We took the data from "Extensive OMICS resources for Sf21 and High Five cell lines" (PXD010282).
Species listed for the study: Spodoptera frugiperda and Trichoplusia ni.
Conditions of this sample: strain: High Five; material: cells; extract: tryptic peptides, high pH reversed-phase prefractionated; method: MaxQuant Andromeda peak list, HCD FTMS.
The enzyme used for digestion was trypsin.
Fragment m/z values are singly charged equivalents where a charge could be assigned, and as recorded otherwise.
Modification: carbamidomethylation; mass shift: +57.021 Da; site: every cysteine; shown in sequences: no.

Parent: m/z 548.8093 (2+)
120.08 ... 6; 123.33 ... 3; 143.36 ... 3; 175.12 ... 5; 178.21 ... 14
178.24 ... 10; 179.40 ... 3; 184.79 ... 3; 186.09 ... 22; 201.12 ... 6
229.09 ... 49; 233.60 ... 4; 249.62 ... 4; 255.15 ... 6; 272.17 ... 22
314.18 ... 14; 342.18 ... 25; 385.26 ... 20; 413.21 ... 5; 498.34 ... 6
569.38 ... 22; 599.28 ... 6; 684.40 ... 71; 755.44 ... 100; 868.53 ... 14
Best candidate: (carb)-ANLADALLPR (90%)
Mods: carbamylation on the N-terminus; Elemental formula: C47H81N15O15; Calculated monoisotopic mass: 1095.6037 Da; Precursor error: +0.4 ppm; Matched intensity: 82%; Bond coverage: 8 of 9; Order not shown by the fragments: A1-N2
Marked peaks: 175.12 = y1, 272.17 = y2, 385.26 = y3, 498.34 = y4, 569.38 = y5, 684.40 = y6, 755.44 = y7, 868.53 = y8, 229.09 = b2, 342.18 = b3, 413.21 = b4, 599.28 = b6, 255.15 = y2-17, 314.18 = a3